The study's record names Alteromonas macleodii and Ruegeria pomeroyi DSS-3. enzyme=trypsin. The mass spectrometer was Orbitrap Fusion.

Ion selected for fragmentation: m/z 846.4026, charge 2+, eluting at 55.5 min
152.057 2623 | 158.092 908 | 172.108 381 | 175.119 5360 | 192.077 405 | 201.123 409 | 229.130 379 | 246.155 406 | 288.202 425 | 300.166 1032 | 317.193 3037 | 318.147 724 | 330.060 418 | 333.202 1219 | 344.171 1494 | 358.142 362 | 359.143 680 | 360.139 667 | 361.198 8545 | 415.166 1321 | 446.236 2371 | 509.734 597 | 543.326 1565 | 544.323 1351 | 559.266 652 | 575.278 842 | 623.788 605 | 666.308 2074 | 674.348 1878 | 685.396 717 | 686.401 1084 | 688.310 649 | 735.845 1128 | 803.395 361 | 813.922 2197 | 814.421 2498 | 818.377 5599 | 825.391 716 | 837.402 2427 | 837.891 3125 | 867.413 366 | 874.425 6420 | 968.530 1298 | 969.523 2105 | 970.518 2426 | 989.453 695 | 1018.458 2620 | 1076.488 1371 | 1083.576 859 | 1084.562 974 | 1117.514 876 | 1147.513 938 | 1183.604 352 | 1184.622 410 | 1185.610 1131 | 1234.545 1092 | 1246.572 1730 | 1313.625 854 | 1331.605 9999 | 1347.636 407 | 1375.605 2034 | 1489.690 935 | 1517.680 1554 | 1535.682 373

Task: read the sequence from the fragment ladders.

The uncharged mass of the precursor at m/z 846.4026 (2+) is 1690.791 Da.

y series | from C-terminus | start H2O + H+ (19.018):
y1 175.119: +156.101 = R
y2 246.155: +71.036 = A
y3 317.193: +71.038 = A
y4 446.236: +129.043 = E
y5 575.278: +129.042 = E
y6 674.348: +99.070 = V
y7 803.395: +129.047 = E
y8 874.425: +71.030 = A
y9 989.453: +115.028 = D
y10 1076.488: +87.035 = S
y11 1147.513: +71.025 = A
y12 1234.545: +87.032 = S
y13 1331.605: +97.060 = P
From: last y ion; to: whole peptide (MH+); difference: 360.19 = an unresolved gap

b-ion series, N-terminus onward, starting at 1.007 (a proton):
b? 361.198: +360.191 = an unresolved gap
b? 818.377: +457.179 = an unresolved gap
b? 1018.458: +200.081 = a gap that fits A + E (order open)
b? 1117.514: +99.056 = V
b? 1246.572: +129.058 = E
b? 1375.605: +129.033 = E
b? 1517.680: +142.075 = a mass that would fit A + A
Gap from the last b ion to MH+ - H2O: 156.11 = R

Putting the steps together: {360.191}PSASDAEVEEAAR. This is not a full sequence.

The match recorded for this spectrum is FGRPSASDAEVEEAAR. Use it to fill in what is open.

FGR weighs 360.191, for the gap of 360.191.
Its calculated mass is 1690.791 Da, and the precursor gives 1690.791.

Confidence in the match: firm, 99%
Annotated peaks: 158.092 is y1-NH3, 175.119 is y1, 229.130 is y2-NH3, 246.155 is y2, 300.166 is y3-NH3, 317.193 is y3, 333.202 is a3, 344.171 is b3-NH3, 361.198 is b3, 446.236 is y4, 509.734 is b10^2+, 559.266 is b11^2+, 575.278 is y5, 623.788 is b12^2+, 666.308 is y13^2+, 674.348 is y6, 688.310 is b13^2+, 735.845 is y14-NH3^2+, 803.395 is y7, 818.377 is b8, 837.402 is p-H2O^2+, 837.891 is p-NH3^2+, 874.425 is y8, 989.453 is y9, 1018.458 is b10, 1076.488 is y10, 1117.514 is b11, 1147.513 is y11, 1234.545 is y12, 1246.572 is b12, 1331.605 is y13, 1375.605 is b13, 1489.690 is a15, 1517.680 is b15